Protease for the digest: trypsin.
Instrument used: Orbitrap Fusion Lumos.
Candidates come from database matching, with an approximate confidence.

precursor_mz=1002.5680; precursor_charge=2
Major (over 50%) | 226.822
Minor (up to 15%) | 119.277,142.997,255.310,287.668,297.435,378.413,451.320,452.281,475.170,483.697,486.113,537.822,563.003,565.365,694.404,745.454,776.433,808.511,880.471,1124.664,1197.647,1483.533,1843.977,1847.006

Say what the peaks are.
{"451.320": "y1", "1124.664": "y7", "452.281": "b1", "565.365": "b2", "694.404": "b3", "880.471": "b5", "1197.647": "b8"}

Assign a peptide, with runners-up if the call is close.
(+304.21)-FIEADGFLINEK(+304.21), probability 99%

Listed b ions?
b1, b2, b3, b5 and b8.